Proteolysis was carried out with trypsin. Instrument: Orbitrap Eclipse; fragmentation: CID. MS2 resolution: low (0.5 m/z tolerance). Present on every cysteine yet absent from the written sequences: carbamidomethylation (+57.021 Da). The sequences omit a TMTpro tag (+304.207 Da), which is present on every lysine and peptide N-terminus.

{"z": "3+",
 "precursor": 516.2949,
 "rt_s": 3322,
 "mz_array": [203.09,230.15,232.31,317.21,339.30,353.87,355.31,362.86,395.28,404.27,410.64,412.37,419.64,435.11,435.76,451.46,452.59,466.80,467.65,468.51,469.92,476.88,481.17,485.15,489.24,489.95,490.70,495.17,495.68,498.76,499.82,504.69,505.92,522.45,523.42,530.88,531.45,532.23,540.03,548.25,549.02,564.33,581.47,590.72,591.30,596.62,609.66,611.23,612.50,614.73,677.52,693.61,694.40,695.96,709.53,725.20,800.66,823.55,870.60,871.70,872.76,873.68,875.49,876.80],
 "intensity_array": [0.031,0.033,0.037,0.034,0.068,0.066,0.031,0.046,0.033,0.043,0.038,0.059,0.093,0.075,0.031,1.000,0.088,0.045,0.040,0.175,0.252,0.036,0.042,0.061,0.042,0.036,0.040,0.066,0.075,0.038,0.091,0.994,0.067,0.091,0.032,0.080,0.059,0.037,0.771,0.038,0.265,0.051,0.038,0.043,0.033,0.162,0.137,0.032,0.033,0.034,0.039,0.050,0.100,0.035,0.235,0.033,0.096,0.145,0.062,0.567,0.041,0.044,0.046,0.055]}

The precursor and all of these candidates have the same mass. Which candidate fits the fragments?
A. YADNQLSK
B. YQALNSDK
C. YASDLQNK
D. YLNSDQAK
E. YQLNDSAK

E, sequence YQLNDSAK. Ion types: b and y; matched: 4 for A, 4 for B, 5 for C, 5 for D and 10 for E.

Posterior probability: 99%
Ion assignments: y4^2 362.86 | b4^2 412.37 | y5^2 419.64 | y1 451.46 | y1 iso1 452.59 | b1 468.51 | b5^2 469.92 | b6-H2O^2 504.69 | y2 522.45 | y2 iso1 523.42 | b7-H2O^2 540.03 | b7^2 549.02 | y3 609.66 | b3 709.53 | b4 823.55